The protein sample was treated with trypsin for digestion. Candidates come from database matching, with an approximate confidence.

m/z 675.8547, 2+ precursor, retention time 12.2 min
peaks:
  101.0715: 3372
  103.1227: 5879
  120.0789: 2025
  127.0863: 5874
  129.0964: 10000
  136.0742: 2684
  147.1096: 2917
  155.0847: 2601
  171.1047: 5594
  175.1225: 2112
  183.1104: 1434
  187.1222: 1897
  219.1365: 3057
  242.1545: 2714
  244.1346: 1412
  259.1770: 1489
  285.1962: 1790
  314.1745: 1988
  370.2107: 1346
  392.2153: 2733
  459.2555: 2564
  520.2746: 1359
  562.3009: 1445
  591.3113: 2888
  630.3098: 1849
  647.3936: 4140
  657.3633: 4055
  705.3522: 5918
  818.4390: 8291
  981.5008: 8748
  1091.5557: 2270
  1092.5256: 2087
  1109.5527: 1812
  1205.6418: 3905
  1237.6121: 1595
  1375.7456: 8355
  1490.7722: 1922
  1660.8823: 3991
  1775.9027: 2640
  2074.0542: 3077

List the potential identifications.
LGAQYLNAQTGSK 0.99

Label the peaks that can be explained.
- y4, 392.2153
- y5, 520.2746
- y6, 591.3113
- y7, 705.3522
- y8, 818.4390
- y9, 981.5008
- y10, 1109.5527
- y12, 1237.6121
- b3, 242.1545
- b4, 370.2107
- y10-H2O, 1091.5557
- y10-NH3, 1092.5256
- immonium Q, 101.0715
- immonium Y, 136.0742